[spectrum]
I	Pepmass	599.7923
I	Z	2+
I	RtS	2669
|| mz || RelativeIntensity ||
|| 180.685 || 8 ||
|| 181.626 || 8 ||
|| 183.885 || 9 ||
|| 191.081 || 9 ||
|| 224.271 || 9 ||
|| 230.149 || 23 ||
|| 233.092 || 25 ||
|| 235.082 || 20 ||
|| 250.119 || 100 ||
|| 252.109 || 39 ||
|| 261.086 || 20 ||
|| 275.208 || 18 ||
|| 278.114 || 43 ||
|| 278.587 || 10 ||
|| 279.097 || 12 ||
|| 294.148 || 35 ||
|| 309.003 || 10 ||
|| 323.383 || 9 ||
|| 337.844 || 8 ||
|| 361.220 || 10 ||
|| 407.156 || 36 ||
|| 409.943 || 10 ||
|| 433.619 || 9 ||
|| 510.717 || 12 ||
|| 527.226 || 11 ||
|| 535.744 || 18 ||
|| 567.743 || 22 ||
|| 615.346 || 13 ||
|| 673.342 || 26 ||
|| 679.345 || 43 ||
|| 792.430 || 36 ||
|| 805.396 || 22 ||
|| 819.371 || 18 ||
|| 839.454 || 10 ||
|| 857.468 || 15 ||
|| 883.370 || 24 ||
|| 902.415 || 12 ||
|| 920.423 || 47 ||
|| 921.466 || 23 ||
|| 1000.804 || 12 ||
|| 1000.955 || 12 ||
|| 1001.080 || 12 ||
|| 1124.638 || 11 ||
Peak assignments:
y2 +KK 275.208
y6 679.345
y7 +I 792.430
y8 +E 921.466
b2 +NY 278.114
b3 +E 407.156
y6-CH4SO 615.346
y8-CH4SO 857.468
b2-NH3 261.086
a2 250.119
Candidate peptides:
1. NYEIAAM(ox)DKK, probability 90%
Elemental formula: C51H83N13O18S
Backbone bonds with an ion: 4 of 9
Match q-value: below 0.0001
Protein: Large ribosomal subunit protein uL29 (rpmC, Q8KAI0)
Residues: 3-12
Neutral mass: 1197.570 Da
Order taken from the database: N1-Y2, A5-D8

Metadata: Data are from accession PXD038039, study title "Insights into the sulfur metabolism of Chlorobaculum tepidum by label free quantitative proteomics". In terms of species, the sample is from Chlorobaculum tepidum TLS. Sample details: material: whole cell lysate; time: 20 hours post incubation. Enzymatic digestion was performed using trypsin. Fragmentation = HCD.